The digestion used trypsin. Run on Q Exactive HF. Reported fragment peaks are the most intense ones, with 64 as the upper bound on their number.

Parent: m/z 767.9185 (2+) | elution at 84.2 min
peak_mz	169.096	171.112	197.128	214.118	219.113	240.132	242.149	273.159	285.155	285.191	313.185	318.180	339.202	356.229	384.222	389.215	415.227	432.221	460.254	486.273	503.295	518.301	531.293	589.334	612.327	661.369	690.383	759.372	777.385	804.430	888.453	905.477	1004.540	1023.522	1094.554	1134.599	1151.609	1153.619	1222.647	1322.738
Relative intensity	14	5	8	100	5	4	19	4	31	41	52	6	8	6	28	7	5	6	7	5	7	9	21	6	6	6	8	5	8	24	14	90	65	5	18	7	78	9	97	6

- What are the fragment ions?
  y4 (518.30) | y5 (589.33) | y6 (690.38) | y7 (804.43) | y8 (905.48) | y9 (1004.54) | y10 (1151.61) | y11 (1222.65) | y12 2+ (661.37) | b3 (214.12) | b4 (313.19) | b5 (384.22) | b6 (531.29) | y8-NH3 (888.45) | a4 (285.19) | a5 (356.23) | a6 (503.30) | int. AV (171.11) | int. AF (219.11) | int. AAV (242.15) | int. VAF (318.18) | int. AVAF (389.22)

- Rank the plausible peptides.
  {"AAAVAFVTNTASQRK": "99%"}